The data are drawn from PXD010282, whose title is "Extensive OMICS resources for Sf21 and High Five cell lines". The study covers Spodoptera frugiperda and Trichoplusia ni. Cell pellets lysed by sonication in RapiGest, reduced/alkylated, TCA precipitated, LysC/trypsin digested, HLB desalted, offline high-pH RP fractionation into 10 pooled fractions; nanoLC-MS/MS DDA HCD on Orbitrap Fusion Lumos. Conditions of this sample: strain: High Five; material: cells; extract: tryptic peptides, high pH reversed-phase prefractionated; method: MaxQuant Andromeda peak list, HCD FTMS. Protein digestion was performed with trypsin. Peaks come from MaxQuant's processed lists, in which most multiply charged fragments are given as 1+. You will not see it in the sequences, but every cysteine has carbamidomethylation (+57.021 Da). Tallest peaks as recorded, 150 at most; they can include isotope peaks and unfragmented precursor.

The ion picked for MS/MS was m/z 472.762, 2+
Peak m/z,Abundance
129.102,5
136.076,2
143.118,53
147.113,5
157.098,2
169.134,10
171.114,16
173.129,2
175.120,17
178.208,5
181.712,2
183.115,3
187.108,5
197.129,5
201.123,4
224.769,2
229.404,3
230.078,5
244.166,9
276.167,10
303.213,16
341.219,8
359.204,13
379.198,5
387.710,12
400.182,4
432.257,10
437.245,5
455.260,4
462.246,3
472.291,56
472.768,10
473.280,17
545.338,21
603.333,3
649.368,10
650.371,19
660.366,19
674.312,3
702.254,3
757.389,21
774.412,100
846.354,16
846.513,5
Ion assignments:
ion	m/z
a2	143.118
b2	171.114
y1	175.120
internal-ND	230.078
y2	303.213
y6-NH3++	379.198
y6++	387.710
b4	400.182
y3	432.257
y7++	437.245
y4	545.338
y5	660.366
y6-NH3	757.389
y6	774.412
Interpretation: AVNDIEKR
Confidence: 0.99
Competing matches: -
Modifications: none; Chemical formula: C39H69N13O14; Calculated monoisotopic mass: 943.5087 Da; Cleavages seen: 7 of 7; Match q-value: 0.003